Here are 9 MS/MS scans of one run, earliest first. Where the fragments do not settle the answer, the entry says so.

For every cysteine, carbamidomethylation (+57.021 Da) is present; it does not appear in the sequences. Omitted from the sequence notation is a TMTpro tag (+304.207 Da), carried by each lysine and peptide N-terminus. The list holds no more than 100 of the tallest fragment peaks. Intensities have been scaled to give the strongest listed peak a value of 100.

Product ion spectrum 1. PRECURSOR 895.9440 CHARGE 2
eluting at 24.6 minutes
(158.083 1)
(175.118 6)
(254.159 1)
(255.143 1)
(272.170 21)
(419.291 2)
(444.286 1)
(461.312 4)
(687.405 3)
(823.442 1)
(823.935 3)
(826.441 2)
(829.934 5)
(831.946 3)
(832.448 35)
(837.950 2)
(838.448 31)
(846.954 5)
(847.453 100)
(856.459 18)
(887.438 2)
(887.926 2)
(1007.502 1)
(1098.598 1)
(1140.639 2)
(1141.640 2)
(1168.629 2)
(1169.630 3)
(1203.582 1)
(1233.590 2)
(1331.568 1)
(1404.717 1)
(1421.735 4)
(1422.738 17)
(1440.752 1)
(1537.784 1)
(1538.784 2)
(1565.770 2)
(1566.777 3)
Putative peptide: RPEGPGAQAPSS[+79.9663]PR
Estimated confidence: 85%
Other possibilities: nothing close
Fragment ions: 272.17: y2, 175.12: y1, 846.95: precursor-H3PO4++, 1421.74: b12-H3PO4, 461.31: b1, 687.41: b3, 1141.64: a9 isotope, 1168.63: b9, 1140.64: a9, 255.14: y2-NH3, 254.16: y2-H2O

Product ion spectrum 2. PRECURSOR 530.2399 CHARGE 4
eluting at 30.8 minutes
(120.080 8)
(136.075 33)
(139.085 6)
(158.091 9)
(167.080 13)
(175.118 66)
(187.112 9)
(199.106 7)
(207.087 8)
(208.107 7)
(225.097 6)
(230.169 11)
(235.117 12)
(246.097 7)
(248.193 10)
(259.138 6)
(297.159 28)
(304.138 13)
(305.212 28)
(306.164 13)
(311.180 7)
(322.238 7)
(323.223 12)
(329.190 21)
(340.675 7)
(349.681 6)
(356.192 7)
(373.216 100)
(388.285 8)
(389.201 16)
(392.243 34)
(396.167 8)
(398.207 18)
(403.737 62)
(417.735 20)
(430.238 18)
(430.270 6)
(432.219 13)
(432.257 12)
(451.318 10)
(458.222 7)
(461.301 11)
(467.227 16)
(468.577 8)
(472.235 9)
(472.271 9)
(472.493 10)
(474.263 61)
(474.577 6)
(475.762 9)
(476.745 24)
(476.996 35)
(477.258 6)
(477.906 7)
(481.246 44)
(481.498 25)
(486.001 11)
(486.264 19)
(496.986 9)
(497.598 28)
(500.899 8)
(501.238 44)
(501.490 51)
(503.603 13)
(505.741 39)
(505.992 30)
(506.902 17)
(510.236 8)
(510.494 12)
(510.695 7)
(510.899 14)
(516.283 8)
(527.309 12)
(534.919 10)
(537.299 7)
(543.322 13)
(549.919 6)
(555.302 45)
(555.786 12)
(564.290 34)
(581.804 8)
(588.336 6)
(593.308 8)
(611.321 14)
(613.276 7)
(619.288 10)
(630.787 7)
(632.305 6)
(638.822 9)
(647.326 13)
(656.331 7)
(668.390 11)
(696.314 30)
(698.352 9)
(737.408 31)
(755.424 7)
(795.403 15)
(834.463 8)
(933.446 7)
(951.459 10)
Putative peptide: SYIS[+79.9663]PHSS[+79.9663]PSHTPTR
Estimated confidence: 60%
Other possibilities: SYIS[+79.9663]PHS[+79.9663]SPSHTPTR [40%]
Positional isomers that this scan does not fully resolve.
Fragment ions (best match): 373.22: y3, 175.12: y1, 474.26: y4, 555.30: b2, 505.74: precursor-H3PO4++++, 392.24: b1, 136.08: Y immonium, 737.41: b4-H3PO4, 505.99: precursor-H3PO4++++ isotope, 305.21: tag ion, 297.16: y5-H2O++, 486.26: b6-H3PO4++, 398.21: y7++, 389.20: y7-H2O++, 795.40: y7, 611.32: y5, 306.16: y5++, 527.31: a2, 668.39: b3, 951.46: y9-H3PO4, 158.09: y1-NH3, 698.35: y6, 187.11: y3++, 834.46: b5-H3PO4, 593.31: y5-H2O, 396.17: y10+++, 356.19: y3-NH3, 537.30: b2-H2O, 613.28: b8-H3PO4++, 340.68: y6-H2O++, 259.14: y2-NH3, 349.68: y6++

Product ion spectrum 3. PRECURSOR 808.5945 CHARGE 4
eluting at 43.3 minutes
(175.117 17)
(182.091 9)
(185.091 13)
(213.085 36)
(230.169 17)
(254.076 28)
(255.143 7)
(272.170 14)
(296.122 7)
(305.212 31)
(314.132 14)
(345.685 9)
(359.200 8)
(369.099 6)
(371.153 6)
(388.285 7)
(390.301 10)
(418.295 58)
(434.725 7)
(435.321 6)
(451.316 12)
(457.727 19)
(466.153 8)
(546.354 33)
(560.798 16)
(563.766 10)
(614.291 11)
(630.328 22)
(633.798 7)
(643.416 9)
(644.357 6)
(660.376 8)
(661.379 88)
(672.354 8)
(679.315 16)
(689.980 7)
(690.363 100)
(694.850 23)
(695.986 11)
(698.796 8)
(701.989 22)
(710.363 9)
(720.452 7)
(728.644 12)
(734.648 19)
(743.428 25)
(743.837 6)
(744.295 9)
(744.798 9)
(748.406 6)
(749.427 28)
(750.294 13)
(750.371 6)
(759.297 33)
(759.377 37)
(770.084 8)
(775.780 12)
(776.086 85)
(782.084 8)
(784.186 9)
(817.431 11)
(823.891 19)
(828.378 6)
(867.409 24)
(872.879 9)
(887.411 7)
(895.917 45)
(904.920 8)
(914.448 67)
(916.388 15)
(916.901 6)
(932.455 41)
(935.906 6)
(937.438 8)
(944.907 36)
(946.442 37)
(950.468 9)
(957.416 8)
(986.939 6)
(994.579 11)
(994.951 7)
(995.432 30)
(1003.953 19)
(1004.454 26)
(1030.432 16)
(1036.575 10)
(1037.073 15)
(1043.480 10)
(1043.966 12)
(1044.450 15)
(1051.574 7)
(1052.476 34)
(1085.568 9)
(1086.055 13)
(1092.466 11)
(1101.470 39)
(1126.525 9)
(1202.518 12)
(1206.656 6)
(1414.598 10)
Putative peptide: LQDSS[+79.9663]DPDTGSEEEGSSRLS[+79.9663]PPHSPR
Estimated confidence: 45%
Other possibilities: LQDS[+79.9663]SDPDTGSEEEGSSRLS[+79.9663]PPHSPR [40%]
Positional isomers that this scan does not fully resolve.
Fragment ions (best match): 690.36: y6, 661.38: b3, 418.30: b1, 895.92: y17-H3PO4++, 932.46: b6-H3PO4, 1101.47: y20++, 946.44: y18-H3PO4++, 759.38: y7-H3PO4, 213.09: int. DP, 944.91: y17++, 1052.48: y20-H3PO4++, 546.35: b2, 305.21: tag ion, 995.43: y18++, 1004.45: y19-H3PO4++ isotope, 867.41: y16-H3PO4++, 694.85: y13-H3PO4++, 630.33: y12-H3PO4++, 734.65: y20+++, 1003.95: y19-H3PO4++, 823.89: y15-H3PO4++, 175.12: y1, 679.32: y12++, 1030.43: b6, 916.39: y16++, 314.13: int. PDT, 272.17: y2, 185.09: int. SP, 1092.47: y20-H2O++, 817.43: b5-H3PO4, 390.30: a1, 345.69: y6++, 872.88: y15++, 359.20: y3, 672.35: y6-H2O, 296.12: int. PDT-H2O, 255.14: y2-NH3, 644.36: b3-NH3, 743.84: y13++, 935.91: y17-H2O++, 748.41: b4, 371.15: int. PDTG

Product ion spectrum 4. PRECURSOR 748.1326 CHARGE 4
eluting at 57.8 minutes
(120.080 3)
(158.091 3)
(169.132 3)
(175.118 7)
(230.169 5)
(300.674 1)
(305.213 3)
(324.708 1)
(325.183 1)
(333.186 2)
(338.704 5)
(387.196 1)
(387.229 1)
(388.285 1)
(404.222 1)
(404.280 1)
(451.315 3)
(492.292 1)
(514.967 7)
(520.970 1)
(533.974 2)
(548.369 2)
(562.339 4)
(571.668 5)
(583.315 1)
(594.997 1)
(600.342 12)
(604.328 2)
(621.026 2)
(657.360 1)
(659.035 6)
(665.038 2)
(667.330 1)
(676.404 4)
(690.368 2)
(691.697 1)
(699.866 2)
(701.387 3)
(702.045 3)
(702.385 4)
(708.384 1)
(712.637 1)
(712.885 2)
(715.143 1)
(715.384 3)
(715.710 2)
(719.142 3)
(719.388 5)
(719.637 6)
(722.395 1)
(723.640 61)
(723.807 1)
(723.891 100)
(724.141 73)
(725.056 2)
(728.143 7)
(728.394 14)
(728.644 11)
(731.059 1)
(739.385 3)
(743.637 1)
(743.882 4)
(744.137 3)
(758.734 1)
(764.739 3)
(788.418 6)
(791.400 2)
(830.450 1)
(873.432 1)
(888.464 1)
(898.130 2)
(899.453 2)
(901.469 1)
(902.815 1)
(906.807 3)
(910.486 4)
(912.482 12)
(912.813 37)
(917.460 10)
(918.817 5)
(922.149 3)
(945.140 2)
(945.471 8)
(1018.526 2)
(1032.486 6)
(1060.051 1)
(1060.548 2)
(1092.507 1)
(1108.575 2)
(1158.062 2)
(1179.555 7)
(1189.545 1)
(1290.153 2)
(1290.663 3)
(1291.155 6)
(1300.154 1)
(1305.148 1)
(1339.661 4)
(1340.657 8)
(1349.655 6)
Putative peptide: RTNPPGGKGS[+79.9663]GIFDESTPVQTR
Estimated confidence: 99%
Other possibilities: nothing close
Fragment ions: 723.89: precursor-H3PO4++++ isotope, 724.14: precursor-H3PO4++++ 2nd isotope, 723.64: precursor-H3PO4++++, 600.34: y5, 917.46: y8, 175.12: y1, 1179.56: y10, 788.42: y7, 1032.49: y9, 1349.66: y12, 338.70: b3++, 743.88: precursor-NH3++++, 676.40: b3, 305.21: tag ion, 744.14: precursor-NH3++++ isotope, 120.08: F immonium, 701.39: y6, 158.09: y1-NH3, 604.33: b12+++, 1108.58: y19-H3PO4++, 899.45: y8-H2O, 1060.55: y18-H3PO4++ isotope, 691.70: b14+++, 743.64: precursor-H2O++++, 300.67: y5++, 325.18: int. PVQ, 387.20: y3-NH3, 404.22: y3, 583.32: y5-NH3, 1060.05: y18-H3PO4++, 387.23: b4++

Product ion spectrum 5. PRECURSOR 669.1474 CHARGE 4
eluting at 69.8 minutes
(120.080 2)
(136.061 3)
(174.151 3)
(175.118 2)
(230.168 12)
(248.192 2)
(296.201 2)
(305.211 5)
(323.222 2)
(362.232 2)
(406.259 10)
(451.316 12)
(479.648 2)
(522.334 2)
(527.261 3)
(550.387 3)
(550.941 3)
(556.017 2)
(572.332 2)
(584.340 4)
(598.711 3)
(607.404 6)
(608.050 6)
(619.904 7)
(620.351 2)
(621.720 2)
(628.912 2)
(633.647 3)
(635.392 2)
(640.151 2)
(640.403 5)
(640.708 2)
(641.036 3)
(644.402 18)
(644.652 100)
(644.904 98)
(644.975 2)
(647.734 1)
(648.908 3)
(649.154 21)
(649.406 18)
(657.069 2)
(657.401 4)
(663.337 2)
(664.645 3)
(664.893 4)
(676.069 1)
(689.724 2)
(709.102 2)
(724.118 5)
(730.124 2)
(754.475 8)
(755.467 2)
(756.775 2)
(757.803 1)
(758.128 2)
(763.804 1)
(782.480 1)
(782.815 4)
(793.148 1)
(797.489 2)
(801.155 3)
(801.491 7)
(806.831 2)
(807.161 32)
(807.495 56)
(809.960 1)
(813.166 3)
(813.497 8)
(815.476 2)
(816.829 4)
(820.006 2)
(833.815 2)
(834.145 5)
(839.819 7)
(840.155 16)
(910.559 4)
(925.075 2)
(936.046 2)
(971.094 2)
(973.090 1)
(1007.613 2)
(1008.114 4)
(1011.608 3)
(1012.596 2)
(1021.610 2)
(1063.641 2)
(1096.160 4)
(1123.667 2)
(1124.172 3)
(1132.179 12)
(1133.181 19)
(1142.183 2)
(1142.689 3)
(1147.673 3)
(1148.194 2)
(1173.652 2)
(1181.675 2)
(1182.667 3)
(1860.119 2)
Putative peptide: TPS[+79.9663]KKQTGVFGVK
Estimated confidence: 95%
Other possibilities: nothing close
Fragment ions: 644.65: precursor-H3PO4++++, 644.90: precursor-H3PO4++++ isotope, 451.32: y1, 406.26: b1, 754.48: y4, 607.40: y3, 305.21: tag ion, 910.56: y6, 664.89: precursor-NH3++++, 1011.61: y7, 664.65: precursor-H2O++++, 550.39: y2, 641.04: b9+++ isotope, 120.08: F immonium, 572.33: b3-H3PO4, 689.72: b10+++, 640.71: b9+++, 756.78: y12+++

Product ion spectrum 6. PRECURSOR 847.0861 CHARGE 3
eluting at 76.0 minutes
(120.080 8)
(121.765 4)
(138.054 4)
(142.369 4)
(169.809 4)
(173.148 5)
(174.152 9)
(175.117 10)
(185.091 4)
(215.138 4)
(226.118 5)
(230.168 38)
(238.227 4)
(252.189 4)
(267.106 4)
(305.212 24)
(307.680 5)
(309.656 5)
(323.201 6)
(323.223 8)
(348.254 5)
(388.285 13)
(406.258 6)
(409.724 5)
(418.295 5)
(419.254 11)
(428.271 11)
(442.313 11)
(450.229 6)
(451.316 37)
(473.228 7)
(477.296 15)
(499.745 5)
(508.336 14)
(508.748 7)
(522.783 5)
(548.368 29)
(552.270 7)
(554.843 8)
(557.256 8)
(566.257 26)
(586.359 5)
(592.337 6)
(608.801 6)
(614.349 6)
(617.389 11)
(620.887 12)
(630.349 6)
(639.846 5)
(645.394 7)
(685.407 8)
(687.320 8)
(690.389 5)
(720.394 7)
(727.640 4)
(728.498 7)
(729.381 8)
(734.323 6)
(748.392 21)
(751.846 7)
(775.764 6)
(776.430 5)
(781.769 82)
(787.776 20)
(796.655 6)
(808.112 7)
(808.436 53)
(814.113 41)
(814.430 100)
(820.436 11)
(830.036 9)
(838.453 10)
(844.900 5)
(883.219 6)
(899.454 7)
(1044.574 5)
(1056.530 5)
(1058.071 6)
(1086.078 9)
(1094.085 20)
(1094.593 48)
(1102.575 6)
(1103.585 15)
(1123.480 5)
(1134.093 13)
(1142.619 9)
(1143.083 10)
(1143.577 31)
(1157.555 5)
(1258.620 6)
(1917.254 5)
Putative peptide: CSPVPGLSSS[+79.9663]PSGSPLHGK
Estimated confidence: 50%
Other possibilities: CSPVPGLSS[+79.9663]SPSGSPLHGK [25%]; CSPVPGLS[+79.9663]SSPSGSPLHGK [5%]; CSPVPGLSSSPSGS[+79.9663]PLHGK [5%]
Positional isomers that this scan does not fully resolve.
Fragment ions (best match): 814.43: precursor-H3PO4+++, 451.32: y1, 305.21: tag ion, 748.39: b4, 508.34: y2, 428.27: y5++, 720.39: a4, 552.27: b2, 645.39: y3, 1258.62: b10-H3PO4, 323.20: y3++, 1102.58: b8, 592.34: y9++

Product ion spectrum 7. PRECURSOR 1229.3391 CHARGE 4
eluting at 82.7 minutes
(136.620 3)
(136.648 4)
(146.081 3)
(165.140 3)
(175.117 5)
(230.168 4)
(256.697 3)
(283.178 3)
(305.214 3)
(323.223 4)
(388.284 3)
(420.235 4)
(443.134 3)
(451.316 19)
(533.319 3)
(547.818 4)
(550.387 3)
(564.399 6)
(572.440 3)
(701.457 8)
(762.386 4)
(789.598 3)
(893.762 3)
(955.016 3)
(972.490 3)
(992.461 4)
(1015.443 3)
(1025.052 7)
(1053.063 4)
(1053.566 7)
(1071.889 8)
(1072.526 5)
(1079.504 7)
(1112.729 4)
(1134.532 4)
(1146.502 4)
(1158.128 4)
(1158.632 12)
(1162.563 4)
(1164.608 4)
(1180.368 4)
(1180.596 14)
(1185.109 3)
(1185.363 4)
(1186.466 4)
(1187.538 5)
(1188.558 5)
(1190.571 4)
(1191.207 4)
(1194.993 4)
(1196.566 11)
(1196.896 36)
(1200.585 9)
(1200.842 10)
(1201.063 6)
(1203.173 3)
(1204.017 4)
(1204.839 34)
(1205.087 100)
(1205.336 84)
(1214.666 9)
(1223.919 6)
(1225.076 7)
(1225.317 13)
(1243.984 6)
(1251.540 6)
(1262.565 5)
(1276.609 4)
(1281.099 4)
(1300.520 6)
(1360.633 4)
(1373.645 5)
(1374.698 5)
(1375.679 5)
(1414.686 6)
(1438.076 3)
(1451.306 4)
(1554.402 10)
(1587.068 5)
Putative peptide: GAAEEEQQDS[+79.9663]GSEPRGDEDDIPLGPQSNVSLLDQHQHLK
Estimated confidence: 45%
Other possibilities: GAAEEEQQDSGS[+79.9663]EPRGDEDDIPLGPQSNVSLLDQHQHLK [45%]
Positional isomers that this scan does not fully resolve.
Fragment ions (best match): 1205.09: precursor-H3PO4++++ isotope, 1205.34: precursor-H3PO4++++ 2nd isotope, 1204.84: precursor-H3PO4++++, 451.32: y1, 1225.32: precursor-NH3++++ isotope, 1214.67: y19++, 701.46: y3, 1225.08: precursor-NH3++++, 1053.57: y16++ isotope, 1251.54: b21-H3PO4++, 564.40: y2, 1243.98: b20++, 1300.52: b21++, 1262.57: b9, 1158.13: y18++, 547.82: y6++, 1194.99: b20-H3PO4++, 1186.47: b19++, 762.39: b5, 1053.06: y16++, 305.21: tag ion, 1015.44: b17-H3PO4++

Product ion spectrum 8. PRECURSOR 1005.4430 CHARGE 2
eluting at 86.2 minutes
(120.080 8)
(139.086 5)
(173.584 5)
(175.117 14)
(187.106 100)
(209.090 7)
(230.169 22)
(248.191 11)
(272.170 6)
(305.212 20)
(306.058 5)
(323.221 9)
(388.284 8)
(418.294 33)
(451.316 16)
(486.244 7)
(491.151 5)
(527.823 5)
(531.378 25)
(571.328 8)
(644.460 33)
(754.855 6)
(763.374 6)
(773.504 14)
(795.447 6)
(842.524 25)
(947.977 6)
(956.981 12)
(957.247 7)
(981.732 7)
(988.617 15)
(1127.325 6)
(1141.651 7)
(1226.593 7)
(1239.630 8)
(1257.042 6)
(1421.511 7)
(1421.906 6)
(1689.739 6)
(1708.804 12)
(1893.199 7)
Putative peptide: LIIES[+79.9663]PSNTSS[+79.9663]TEPA
Estimated confidence: 25%
Other possibilities: LIIES[+79.9663]PSNTS[+79.9663]STEPA [25%]; LIIES[+79.9663]PS[+79.9663]NTSSTEPA [15%]; LIIES[+79.9663]PSNT[+79.9663]SSTEPA [10%]
Positional isomers that this scan does not fully resolve.
Fragment ions (best match): 187.11: y2, 418.29: b1, 644.46: b3, 531.38: b2, 842.52: b5-H3PO4, 305.21: tag ion, 773.50: b4

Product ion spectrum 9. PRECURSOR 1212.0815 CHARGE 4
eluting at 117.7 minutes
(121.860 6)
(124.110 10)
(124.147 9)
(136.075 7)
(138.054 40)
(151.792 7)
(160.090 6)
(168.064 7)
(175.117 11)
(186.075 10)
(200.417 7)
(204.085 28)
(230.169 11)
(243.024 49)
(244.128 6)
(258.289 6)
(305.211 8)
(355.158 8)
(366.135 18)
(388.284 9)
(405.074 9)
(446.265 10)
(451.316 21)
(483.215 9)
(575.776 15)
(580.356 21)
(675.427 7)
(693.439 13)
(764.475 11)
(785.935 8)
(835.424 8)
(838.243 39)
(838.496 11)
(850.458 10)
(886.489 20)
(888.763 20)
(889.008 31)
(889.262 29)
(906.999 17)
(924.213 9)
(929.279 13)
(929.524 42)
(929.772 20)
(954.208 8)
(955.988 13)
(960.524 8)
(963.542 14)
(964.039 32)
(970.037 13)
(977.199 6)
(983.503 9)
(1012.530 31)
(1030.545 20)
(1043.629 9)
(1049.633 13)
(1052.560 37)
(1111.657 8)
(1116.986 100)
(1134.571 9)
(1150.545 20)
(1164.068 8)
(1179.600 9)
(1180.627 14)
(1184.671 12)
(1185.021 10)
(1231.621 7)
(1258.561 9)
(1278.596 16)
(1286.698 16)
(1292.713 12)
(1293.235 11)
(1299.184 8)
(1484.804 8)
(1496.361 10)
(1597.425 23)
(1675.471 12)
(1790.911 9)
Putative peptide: GVHKEGS[+79.9663]LGDELLPLGYSEPEQQEGASAGAPS[+79.9663]PTLELASR
Estimated confidence: 90%
Other possibilities: nothing close
Fragment ions: 1052.56: y10-H3PO4, 964.04: b13-H3PO4++ isotope, 1012.53: b13++, 580.36: b5++, 1150.55: y10, 886.49: y8, 907.00: b12-H3PO4++, 1286.70: b19-H3PO4++, 1278.60: y12, 575.78: y10++, 963.54: b13-H3PO4++, 1180.63: y12-H3PO4, 955.99: b12++, 175.12: y1, 446.27: y4, 850.46: b11-H3PO4++, 483.22: int. PEQQ, 355.16: int. PEQ, 785.94: b10-H3PO4++, 305.21: tag ion, 136.08: Y immonium

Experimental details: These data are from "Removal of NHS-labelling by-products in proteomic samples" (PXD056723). Organisms in this study: Homo sapiens and Bos taurus. Experimental condition: strain: Expi293; material: cell line tryptic peptides; treatment: pooled quench conditions; extract: phosphopeptide enriched (Zr IMAC); pooled channels: Tris, hydroxylamine, methylamine quench. Proteins were digested with trypsin. Peptides were fragmented with HCD and the spectra were recorded on Orbitrap Ascend.